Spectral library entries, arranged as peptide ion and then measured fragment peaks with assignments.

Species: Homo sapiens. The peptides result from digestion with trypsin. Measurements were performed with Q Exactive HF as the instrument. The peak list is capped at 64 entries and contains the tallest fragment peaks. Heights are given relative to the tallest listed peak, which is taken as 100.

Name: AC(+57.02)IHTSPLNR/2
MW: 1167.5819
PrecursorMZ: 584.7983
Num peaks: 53
141.066 2
166.060 7
175.120 18 y1+
195.087 3
196.652 3
204.082 13 a2+
215.047 23
223.156 8 internal-IH-CO
232.074 68 b2+
234.067 3
239.113 10 internal-HT
246.126 7
251.151 16 internal-IH
254.150 11
272.134 6 y2-NH3+
289.160 4 y2+
291.150 4
304.256 3
345.158 4 b3+
352.195 4 internal-IHT
403.719 42 y7-H2O++
411.178 4 internal-C(+57.02)IH
412.722 35 y7++
413.930 3
439.271 3
454.218 11
460.263 7 y8-H2O++
469.264 3 y8++
482.215 10 b4+
482.283 4
499.296 26 y4+
502.302 2
540.276 4 y9-H2O++
549.283 6 y9++
556.314 3
565.251 3 b5-H2O+
569.311 4 y5-NH3+
575.796 10 precursor-H2O++
576.286 6 precursor-NH3++
643.351 4
651.341 3
669.371 9 y6-H2O+
670.301 3 b6+
687.386 100 y6+
688.372 28
697.358 8
806.424 12 y7-H2O+
807.412 7 y7-NH3+
824.447 70 y7+
826.432 7
912.721 3
919.507 4 y8-H2O+
937.518 23 y8+
Probability correct: 99%

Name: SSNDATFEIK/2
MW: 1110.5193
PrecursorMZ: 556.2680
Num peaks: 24
147.076 100 a2+
147.112 66 y1+
166.086 33
171.114 31
175.071 70 b2+
175.118 40
185.164 46
202.081 23 internal-SN
204.100 24
209.589 39
230.079 22
260.196 70 y2+
277.116 41 internal-FE
304.222 29
371.230 30 y3-H2O+
536.308 35 y4+
549.228 22
637.351 53 y5+
708.398 33 y6+
709.391 27
741.381 26
823.406 59 y7+
864.496 27
937.453 30 y8+
Probability correct: 99%